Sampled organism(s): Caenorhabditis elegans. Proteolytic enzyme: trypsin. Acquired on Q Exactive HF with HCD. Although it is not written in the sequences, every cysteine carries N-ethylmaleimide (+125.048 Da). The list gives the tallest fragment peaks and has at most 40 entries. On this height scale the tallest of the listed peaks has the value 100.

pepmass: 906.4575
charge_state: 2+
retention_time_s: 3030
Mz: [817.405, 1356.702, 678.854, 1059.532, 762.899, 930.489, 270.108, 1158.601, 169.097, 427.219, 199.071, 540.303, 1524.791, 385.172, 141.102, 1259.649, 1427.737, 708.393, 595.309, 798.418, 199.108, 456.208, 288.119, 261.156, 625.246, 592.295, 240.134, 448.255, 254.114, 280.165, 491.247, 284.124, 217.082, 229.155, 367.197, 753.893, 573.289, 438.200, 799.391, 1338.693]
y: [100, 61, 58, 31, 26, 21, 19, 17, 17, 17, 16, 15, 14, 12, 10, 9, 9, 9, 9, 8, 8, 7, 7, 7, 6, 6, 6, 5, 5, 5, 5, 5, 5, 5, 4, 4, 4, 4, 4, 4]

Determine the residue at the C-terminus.
Lysine, K.

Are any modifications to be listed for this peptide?
No, nothing to report.

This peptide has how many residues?
It has 18 residues.

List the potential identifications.
1. DTAPAPTVEIPQTTEGGK (firm, 99%)

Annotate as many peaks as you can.
141.102  internal AP-28
169.097  internal AP
199.071  b(2)-18
199.108  internal PT
217.082  b(2)
240.134  internal APA
261.156  y(3)
270.108  b(3)-18
288.119  b(3)
367.197  internal PAPT
385.172  b(4)
427.219  internal PTVE
438.200  b(5)-18
456.208  b(5)
491.247  y(5)
540.303  internal PTVEI
592.295  y(6)
595.309  internal PAPTVE
678.854  y(13)^2
753.893  y(15)-18^2
762.899  y(15)^2
798.418  y(16)^2
799.391  y(8)-18
817.405  y(8)
930.489  y(9)
1059.532  y(10)
1158.601  y(11)
1259.649  y(12)
1338.693  y(13)-18
1356.702  y(13)
1427.737  y(14)
1524.791  y(15)